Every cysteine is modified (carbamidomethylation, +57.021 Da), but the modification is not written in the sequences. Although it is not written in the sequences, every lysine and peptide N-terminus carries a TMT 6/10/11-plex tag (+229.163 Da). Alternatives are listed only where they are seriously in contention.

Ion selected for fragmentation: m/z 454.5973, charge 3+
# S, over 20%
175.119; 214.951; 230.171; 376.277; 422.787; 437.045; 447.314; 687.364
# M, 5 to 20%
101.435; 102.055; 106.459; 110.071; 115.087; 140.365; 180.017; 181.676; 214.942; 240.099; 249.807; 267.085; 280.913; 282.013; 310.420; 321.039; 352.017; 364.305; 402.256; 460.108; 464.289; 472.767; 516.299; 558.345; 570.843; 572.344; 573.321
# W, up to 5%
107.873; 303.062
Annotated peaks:
ion	m/z
immonium E	102.055
intact tag	230.171
y1	376.277
b2	402.256
y2	447.314
b3	516.299
y3-H2O	558.345
b4	573.321
b5	687.364
Proposed peptide: TANGNVEAK (0.99)
Mods: only the fixed ones | Elemental formula: C52[13C]8H102N14[15N]2O19 | Theoretical neutral mass: 1360.7716 Da | Precursor mass error: -1.1 ppm | Bonds covered: 6 of 8 | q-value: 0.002 | Measured neutral mass: 1360.770 Da

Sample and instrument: The sample under study is from Homo sapiens. Recorded for this sample: strain: iPSC line with NKX2-1 GFP and SFTPC tdTomato reporters; material: iPSC-derived alveolar epithelial type 2 cells; genotype: doxycycline-inducible KRAS G12D in AAVS1; extract: whole proteome; tmt mix: doxycycline vs vehicle. For digestion, trypsin was used. Spectra from Q Exactive HF-X. Fragments with a clear isotope pattern were recalculated as singly charged ions.